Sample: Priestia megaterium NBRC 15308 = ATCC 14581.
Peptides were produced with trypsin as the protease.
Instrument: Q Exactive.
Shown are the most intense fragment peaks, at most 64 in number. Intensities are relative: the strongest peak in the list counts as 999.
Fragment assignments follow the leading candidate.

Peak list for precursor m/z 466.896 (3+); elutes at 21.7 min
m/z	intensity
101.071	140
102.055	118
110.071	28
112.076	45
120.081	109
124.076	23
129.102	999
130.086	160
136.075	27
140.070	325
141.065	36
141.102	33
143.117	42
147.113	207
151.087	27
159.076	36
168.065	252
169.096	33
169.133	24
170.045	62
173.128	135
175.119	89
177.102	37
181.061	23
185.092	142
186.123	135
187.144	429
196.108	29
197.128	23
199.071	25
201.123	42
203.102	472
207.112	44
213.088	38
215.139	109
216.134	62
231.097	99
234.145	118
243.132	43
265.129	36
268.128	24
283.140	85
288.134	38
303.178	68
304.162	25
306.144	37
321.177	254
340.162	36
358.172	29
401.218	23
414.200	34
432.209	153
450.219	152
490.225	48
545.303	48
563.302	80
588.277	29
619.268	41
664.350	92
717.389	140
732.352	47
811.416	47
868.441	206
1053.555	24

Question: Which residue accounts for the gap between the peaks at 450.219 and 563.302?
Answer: A residue mass of 113.084, that of leucine or isoleucine (L/I), matches the observed gap of 113.083.

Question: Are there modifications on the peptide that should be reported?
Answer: Negative.

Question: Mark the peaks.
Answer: 102.055 [imm(E)], 120.081 [imm(F)], 129.102 [y_1-H2O+], 130.086 [y_1-NH3+], 147.113 [y_1+], 203.102 [a_2+], 213.088 [b_2-H2O+], 216.134 [y_2-H2O+], 231.097 [b_2+], 234.145 [y_2+], 288.134 [int(GFT-H2O)], 306.144 [int(GFT)], 321.177 [y_3+], 358.172 [int(DGKG)], 432.209 [y_4-H2O+], 450.219 [y_4+], 563.302 [y_5+], 664.350 [y_6+], 811.416 [y_7+], 868.441 [y_8+], 1053.555 [y_10+]

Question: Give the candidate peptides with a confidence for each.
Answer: TEDGKGFTIESSK, confident